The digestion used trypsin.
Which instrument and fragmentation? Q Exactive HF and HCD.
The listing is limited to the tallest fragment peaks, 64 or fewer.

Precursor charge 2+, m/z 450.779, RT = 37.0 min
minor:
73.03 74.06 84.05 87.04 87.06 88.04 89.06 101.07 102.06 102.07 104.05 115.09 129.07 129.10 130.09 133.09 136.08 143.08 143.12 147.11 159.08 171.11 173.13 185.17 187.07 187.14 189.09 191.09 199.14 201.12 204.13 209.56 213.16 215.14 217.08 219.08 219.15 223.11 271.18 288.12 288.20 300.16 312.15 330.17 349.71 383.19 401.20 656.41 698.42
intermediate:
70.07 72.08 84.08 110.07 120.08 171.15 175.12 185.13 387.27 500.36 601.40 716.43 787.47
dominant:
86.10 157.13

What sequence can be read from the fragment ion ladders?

Precursor m/z 450.779 at 2+ works out to 899.543 Da neutral mass.

y series, read from the C-terminus, starting from water plus a proton (19.018):
y1 175.12: +156.10 = R
y2 288.20: +113.08 = L/I
y3 387.27: +99.07 = V
y4 500.36: +113.09 = L/I
y5 601.40: +101.04 = T
y6 716.43: +115.03 = D
y7 787.47: +71.04 = A
Gap between the last y ion and the whole peptide (MH+): 113.08 = L/I

Series: b; read from: N-terminus; start: a proton (1.007):
b2 185.13: +184.12 = a gap consistent with A + L/I
b3 300.16: +115.03 = D
b4 401.20: +101.04 = T

The sequence assigned to this spectrum is LADTIVLR, and its computed mass is 899.544 Da. Telling L from I takes more than these masses.

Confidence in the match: almost certain, 99%
Identified fragments: y1 175.12; y2 288.20; y3 387.27; y4 500.36; y5 601.40; y6 716.43; y7 787.47; b2 185.13; b3 300.16; b4 401.20; y2-NH3 271.18; y6-H2O 698.42; y6-H2O²⁺ 349.71; b4-H2O 383.19; a2 157.13; int(AD-CO) 159.08; int(IV-CO) 185.17; int(AD) 187.07; int(TI-CO) 187.14; int(DT-CO) 189.09; int(IV) 213.16; int(TI) 215.14; int(DT) 217.08; int(ADT) 288.12; int(DTI-H2O) 312.15; int(DTI) 330.17; V immonium 72.08; T immonium 74.06; L/I immonium 86.10; D immonium 88.04